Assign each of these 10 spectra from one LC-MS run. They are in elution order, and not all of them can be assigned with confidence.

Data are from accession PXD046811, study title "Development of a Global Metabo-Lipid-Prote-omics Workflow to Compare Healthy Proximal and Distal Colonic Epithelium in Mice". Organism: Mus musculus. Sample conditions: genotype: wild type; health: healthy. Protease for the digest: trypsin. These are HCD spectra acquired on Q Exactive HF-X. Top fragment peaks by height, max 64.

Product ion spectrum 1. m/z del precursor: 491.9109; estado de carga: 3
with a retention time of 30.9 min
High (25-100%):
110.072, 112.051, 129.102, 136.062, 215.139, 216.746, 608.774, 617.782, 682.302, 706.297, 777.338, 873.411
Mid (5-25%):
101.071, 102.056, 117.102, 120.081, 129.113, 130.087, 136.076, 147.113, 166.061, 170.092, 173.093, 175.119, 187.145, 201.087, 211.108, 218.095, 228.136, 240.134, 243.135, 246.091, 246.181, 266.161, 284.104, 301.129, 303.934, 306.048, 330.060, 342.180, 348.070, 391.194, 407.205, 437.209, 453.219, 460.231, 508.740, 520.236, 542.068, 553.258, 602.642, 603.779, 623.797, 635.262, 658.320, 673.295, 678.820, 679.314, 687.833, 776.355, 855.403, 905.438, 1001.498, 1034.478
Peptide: VQNMKPEEYAHK (99%)
Matched intensity: 34%
Bond coverage: 7 of 11
Observed mass: 1472.711 Da
Marked peaks:
- 129.102: y(1)-H2O
- 873.411: y(7)
- 110.072: imm H
- 679.314: y(11)-NH3^2
- 147.113: y(1)
- 228.136: b(2)
- 136.076: imm Y
- 102.056: imm E
- 130.087: y(1)-NH3
- 623.797: y(10)^2
- 678.820: y(11)-H2O^2
- 211.108: b(2)-NH3
- 687.833: y(11)^2
- 437.209: y(7)^2
- 855.403: y(7)-H2O
- 101.071: imm Q
- 266.161: y(2)-H2O
- 342.180: b(3)
- 1001.498: y(8)
- 776.355: y(6)
Another precursor seems to contribute: LEEAEKAADESER/3 at m/z 492.90, with y(1) 175.119, b(2) 243.135, y(3) 391.194, y(4) 520.236, y(5) 635.262, y(6) 706.297, y(7) 777.338, y(8) 905.438, y(9) 1034.478

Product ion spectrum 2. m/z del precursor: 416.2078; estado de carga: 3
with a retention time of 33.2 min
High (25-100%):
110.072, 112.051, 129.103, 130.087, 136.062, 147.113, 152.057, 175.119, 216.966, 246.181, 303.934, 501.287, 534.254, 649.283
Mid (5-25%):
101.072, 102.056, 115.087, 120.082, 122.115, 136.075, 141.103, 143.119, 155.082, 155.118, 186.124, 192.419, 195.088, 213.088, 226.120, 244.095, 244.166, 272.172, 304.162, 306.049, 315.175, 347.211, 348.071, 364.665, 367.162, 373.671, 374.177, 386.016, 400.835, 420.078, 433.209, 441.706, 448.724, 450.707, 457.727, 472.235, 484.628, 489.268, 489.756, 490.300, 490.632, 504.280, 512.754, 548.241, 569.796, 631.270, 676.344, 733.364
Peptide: KFAPGPDTEER (99%)
Matched intensity: 29%
Bond coverage: 7 of 10
Observed mass: 1245.602 Da
Marked peaks:
- 501.287: b(5)
- 534.254: y(4)
- 649.283: y(5)
- 175.119: y(1)
- 364.665: y(6)-H2O^2
- 373.671: y(6)^2
- 120.082: imm F
- 304.162: y(2)
- 433.209: y(3)
- 631.270: y(5)-H2O
- 347.211: b(3)
- 102.056: imm E
- 367.162: PGPD internal
- 226.120: APG internal
- 450.707: y(8)^2
- 441.706: y(8)-H2O^2
- 472.235: b(9)^2

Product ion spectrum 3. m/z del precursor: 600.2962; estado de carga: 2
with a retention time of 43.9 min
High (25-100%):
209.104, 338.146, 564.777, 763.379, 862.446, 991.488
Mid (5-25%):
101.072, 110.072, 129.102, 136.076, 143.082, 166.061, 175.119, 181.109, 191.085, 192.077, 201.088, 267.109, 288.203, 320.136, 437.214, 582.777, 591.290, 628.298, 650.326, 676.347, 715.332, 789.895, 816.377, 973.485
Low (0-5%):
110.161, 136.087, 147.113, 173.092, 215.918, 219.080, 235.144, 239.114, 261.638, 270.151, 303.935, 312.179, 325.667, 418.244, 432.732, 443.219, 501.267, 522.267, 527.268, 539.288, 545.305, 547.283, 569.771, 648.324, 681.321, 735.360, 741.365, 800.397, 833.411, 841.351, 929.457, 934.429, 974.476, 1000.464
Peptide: AHEVSMQELR (99%)
Matched intensity: 65%
Bond coverage: 8 of 9
Observed mass: 1198.578 Da
Marked peaks:
- 209.104: b(2)
- 991.488: y(8)
- 338.146: b(3)
- 862.446: y(7)
- 763.379: y(6)
- 564.777: y(9)^2
- 181.109: a(2)
- 288.203: y(2)
- 175.119: y(1)
- 110.072: imm H
- 191.085: SM-CO internal
- 267.109: HE internal
- 437.214: b(4)
- 676.347: y(5)
- 591.290: parent-H2O^2
- 101.072: imm Q
- 973.485: y(8)-H2O
- 320.136: b(3)-H2O
- 219.080: SM internal
- 545.305: y(4)
- 239.114: HE-CO internal

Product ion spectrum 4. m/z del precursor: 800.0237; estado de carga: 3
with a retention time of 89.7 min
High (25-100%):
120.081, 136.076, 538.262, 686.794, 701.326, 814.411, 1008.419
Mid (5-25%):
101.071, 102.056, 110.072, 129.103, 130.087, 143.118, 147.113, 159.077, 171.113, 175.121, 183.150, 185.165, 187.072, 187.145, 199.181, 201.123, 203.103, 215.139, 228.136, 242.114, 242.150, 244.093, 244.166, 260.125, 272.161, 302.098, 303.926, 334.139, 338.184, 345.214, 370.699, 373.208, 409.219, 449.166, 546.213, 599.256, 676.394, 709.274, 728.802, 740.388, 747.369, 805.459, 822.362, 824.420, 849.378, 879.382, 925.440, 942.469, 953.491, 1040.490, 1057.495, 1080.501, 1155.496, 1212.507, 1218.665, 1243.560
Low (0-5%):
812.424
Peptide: TC[+57.0215]FHYLGEFGEDQIYEAYR (99%)
Matched intensity: 68%
Bond coverage: 15 of 18
Observed mass: 2397.049 Da
Marked peaks:
- 701.326: y(5)
- 120.081: imm F
- 814.411: y(6)
- 136.076: imm Y
- 1008.419: b(8)
- 538.262: y(4)
- 242.150: QI internal
- 409.219: y(3)
- 143.118: LG-CO internal
- 1057.495: y(8)
- 822.362: b(6)
- 175.121: y(1)
- 171.113: LG internal
- 942.469: y(7)
- 187.072: GE internal
- 244.093: DQ internal
- 102.056: imm E
- 709.274: b(5)
- 1155.496: b(9)
- 110.072: imm H
- 338.184: y(2)
- 925.440: y(7)-NH3
- 334.139: GEF internal
- 546.213: b(4)
- 879.382: b(7)
- 449.166: FGED internal
- 101.071: imm Q
- 1243.560: y(10)
- 159.077: GE-CO internal
- 302.098: GED internal
- 1212.507: b(10)
- 728.802: b(12)^2

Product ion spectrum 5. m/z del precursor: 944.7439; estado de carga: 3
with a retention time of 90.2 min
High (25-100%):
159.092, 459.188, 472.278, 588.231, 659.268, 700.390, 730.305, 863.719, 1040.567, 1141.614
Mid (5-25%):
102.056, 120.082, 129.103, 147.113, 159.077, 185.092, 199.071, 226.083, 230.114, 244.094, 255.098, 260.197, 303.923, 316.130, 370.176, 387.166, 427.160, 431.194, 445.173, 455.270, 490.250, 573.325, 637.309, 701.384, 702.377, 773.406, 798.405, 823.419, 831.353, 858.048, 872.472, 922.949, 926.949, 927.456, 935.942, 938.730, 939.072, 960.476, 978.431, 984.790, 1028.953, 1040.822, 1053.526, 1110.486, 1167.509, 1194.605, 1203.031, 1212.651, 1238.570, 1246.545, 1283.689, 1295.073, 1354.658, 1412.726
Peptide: ENPSANYTTMMKEEMDHSVSPFMR (90%)
Matched intensity: 19%
Bond coverage: 10 of 23
Observed mass: 2831.210 Da
Marked peaks:
- 863.719: y(22)^3
- 1167.509: y(19)^2
- 244.094: b(2)
- 1028.953: y(17)^2
- 939.072: parent-NH3^3
- 226.083: b(2)-H2O
- 1110.486: y(18)^2
- 1295.073: y(22)^2
- 1203.031: y(20)^2
- 823.419: y(7)
- 978.431: b(9)
- 120.082: imm F
- 960.476: y(8)
- 1246.545: y(21)^2
- 637.309: y(5)
- 102.056: a(1)
- 938.730: parent-H2O^3

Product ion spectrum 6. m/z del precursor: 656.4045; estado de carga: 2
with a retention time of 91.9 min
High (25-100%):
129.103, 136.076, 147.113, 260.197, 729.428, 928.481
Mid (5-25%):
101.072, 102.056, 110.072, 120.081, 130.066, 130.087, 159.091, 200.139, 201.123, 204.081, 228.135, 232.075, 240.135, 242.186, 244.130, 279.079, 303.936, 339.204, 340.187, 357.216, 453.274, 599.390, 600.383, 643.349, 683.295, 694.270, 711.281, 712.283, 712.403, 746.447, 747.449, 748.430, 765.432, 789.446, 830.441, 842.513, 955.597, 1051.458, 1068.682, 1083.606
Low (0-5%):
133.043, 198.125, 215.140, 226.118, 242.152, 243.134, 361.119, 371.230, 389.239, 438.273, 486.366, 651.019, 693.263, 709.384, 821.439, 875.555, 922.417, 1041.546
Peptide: DKLLLPLRDTK (99%)
Matched intensity: 36%
Bond coverage: 5 of 10
Observed mass: 1310.794 Da
Marked peaks:
- 129.103: y(1)-H2O
- 147.113: y(1)
- 729.428: y(6)
- 130.087: y(1)-NH3
- 842.513: y(7)
- 955.597: y(8)
- 244.130: b(2)
- 340.187: b(3)-NH3
- 357.216: b(3)
- 1068.682: y(9)
- 712.403: y(6)-NH3
- 453.274: b(4)-NH3
- 339.204: b(3)-H2O
- 226.118: b(2)-H2O

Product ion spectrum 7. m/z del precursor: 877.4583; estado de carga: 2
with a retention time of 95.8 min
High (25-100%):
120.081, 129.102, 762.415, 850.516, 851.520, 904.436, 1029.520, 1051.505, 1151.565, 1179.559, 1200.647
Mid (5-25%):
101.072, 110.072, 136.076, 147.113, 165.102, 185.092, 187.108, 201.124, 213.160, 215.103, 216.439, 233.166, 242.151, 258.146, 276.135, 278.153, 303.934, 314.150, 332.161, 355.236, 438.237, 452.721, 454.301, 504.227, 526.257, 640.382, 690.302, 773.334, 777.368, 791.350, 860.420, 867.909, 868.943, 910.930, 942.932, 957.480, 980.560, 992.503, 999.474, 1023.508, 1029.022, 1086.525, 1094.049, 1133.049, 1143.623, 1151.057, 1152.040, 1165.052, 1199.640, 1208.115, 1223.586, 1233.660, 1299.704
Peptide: KFMNPFNLPNLYQK (90%)
Matched intensity: 24%
Bond coverage: 4 of 13
Observed mass: 1752.902 Da
Marked peaks:
- 120.081: imm F
- 129.102: y(1)-H2O
- 762.415: y(6)
- 1233.660: y(10)
- 136.076: imm Y
- 101.072: imm Q
- 147.113: y(1)
- 504.227: b(4)-NH3
- 992.503: b(8)
- 438.237: y(3)
- 258.146: y(2)-NH3
- 868.943: parent-NH3^2
Another precursor seems to contribute: FRC[+57.0215]PETLFQPSFIGM[+15.9949]ESAGIHETTYNSIMK/4 at m/z 877.67, with y(2) 278.153, b(5) 690.302, b(6) 791.350, b(7) 904.436, b(8) 1051.505, b(9) 1179.559

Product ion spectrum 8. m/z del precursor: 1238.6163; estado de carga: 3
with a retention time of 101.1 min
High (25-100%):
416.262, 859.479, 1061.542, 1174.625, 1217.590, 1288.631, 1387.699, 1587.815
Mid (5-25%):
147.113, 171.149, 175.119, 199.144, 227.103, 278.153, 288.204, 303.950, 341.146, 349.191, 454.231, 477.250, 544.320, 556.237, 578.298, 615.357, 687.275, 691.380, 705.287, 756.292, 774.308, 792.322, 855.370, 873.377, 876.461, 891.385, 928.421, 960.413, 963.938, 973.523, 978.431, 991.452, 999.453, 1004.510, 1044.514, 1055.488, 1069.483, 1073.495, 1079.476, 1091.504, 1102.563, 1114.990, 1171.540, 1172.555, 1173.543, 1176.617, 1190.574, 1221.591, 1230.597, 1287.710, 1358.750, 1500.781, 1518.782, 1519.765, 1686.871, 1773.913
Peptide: VVPENLGLQEGTHELC[+57.0215]YNAAC[+57.0215]ALIGQGQLTQAMK (90%)
Matched intensity: 28%
Bond coverage: 13 of 33
Observed mass: 3712.827 Da
Marked peaks:
- 1061.542: y(10)
- 1174.625: y(11)
- 876.461: y(8)
- 171.149: a(2)
- 1500.781: y(14)-H2O
- 578.298: y(5)
- 1287.710: y(12)
- 199.144: b(2)
- 1518.782: y(14)
- 341.146: PEN internal
- 454.231: PENL internal
- 1358.750: y(13)
- 477.250: y(4)
- 349.191: y(3)
- 1044.514: y(10)-NH3
- 691.380: y(6)
- 278.153: y(2)
- 147.113: y(1)

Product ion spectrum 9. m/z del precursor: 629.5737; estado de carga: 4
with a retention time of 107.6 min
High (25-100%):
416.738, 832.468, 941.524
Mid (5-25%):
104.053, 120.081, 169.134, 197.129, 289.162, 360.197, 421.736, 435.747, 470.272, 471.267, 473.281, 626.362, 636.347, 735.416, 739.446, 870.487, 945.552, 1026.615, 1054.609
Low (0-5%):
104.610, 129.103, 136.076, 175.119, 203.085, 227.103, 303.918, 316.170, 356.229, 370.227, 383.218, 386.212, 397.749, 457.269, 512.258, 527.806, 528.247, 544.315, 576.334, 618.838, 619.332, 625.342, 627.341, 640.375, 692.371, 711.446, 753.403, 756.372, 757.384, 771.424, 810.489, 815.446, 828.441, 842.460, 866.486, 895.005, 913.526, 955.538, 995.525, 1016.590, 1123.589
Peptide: HLNYVEFTQFLQELQLEHAR (90%)
Matched intensity: 5%
Bond coverage: 12 of 19
Observed mass: 2514.266 Da
Marked peaks:
- 120.081: imm F
- 756.372: b(6)
- 136.076: imm Y
- 757.384: b(18)^3
- 618.838: y(10)^2
- 692.371: y(11)^2
- 175.119: y(1)
- 625.342: y(5)
- 995.525: y(8)
- 866.486: y(7)
- 753.403: y(6)
- 512.258: y(4)
- 1123.589: y(9)
- 383.218: y(3)

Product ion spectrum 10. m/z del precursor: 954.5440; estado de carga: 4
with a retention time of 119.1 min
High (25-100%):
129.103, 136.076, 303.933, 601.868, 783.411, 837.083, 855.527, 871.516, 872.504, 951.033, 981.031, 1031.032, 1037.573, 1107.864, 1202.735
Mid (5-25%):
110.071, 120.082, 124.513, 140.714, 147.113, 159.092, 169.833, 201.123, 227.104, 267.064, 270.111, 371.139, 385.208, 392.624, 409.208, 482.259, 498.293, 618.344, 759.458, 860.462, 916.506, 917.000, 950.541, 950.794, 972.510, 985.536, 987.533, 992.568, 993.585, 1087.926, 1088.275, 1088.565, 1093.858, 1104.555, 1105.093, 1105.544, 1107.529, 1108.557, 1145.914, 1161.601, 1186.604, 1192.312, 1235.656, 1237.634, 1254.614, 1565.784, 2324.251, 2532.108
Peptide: KIAELEMGLLHLQQNIEIPEISLPIHPIITNVAK (60%)
Observed mass: 3814.147 Da
Marked peaks:
- 129.103: y(1)-H2O
- 1037.573: b(18)^2
- 1202.735: y(11)
- 871.516: y(16)^2
- 855.527: y(8)
- 601.868: y(11)^2
- 981.031: b(17)^2
- 110.071: imm H
- 917.000: b(16)^2 M+1
- 992.568: y(18)^2
- 147.113: y(1)
- 972.510: b(17)-NH3^2
- 987.533: b(26)^3
- 618.344: b(11)^2
- 916.506: b(16)^2
- 201.123: y(2)-NH3
- 985.536: b(9)